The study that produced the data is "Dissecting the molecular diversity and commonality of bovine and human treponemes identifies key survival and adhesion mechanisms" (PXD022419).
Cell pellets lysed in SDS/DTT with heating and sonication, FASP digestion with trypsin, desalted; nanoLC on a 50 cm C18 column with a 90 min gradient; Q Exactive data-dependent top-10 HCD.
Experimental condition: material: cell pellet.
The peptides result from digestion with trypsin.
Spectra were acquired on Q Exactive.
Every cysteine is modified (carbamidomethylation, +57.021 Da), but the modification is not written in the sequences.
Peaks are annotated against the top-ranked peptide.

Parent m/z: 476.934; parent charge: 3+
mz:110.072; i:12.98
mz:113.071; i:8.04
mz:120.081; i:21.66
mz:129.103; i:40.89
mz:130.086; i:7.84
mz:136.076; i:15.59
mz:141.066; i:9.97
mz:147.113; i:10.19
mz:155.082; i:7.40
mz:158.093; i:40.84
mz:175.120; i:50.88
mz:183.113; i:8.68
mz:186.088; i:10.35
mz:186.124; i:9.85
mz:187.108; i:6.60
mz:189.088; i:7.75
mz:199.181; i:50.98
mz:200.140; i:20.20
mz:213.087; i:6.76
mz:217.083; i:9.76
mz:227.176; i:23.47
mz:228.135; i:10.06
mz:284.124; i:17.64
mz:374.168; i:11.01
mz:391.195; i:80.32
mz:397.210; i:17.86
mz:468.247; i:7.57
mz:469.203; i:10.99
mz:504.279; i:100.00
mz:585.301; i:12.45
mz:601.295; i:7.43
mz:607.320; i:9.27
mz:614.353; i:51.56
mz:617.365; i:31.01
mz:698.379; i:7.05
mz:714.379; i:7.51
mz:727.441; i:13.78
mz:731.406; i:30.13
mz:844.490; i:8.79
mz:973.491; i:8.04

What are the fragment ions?
a2	158.09
y1	175.12
b2	186.09
int(GK)	186.12
int(SE-CO)	189.09
int(IL-CO)	199.18
int(LN-CO)	200.14
int(SE)	217.08
int(IL)	227.18
int(LN)	228.14
y3-NH3	374.17
y3	391.20
b5-NH3	469.20
y4	504.28
b6	585.30
y5	617.37
b7	698.38
y6-NH3	714.38
y6	731.41
y7	844.49

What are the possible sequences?
NAGKDVLNILSER (confidence 99%)